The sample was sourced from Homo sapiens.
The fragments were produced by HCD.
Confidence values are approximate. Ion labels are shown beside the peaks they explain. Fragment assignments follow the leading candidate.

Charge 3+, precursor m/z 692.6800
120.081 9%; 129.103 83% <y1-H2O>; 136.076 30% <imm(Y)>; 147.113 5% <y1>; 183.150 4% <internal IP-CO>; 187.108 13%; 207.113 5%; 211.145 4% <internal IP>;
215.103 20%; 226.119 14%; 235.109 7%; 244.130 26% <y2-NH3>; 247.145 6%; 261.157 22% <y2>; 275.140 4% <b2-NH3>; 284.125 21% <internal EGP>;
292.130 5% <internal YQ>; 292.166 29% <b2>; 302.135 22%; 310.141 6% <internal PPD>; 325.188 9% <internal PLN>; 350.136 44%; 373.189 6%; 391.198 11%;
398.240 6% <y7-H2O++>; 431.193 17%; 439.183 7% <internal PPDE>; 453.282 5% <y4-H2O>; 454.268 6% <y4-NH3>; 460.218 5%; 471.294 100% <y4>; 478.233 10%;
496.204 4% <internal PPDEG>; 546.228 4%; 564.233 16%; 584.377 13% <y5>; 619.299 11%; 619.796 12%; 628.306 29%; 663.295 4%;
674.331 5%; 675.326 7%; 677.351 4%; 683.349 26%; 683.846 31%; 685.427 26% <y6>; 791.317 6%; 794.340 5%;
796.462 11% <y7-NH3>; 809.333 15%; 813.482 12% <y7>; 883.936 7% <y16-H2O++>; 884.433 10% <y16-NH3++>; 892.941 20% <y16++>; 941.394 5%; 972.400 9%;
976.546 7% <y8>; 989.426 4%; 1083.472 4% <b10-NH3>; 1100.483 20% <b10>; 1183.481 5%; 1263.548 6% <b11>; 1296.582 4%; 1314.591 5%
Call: YKPPDEGPSEYQTIPLNK, 0.90
Formula: C94H142N22O31
Explained intensity: 56%
Bonds covered: 8 of 17
From protein: COP9 signalosome complex subunit 5 (COPS5, Q92905)
Protein's organism: Homo sapiens
Order not fixed by the main ion series: Y1-K2, P3-E10, P15-L16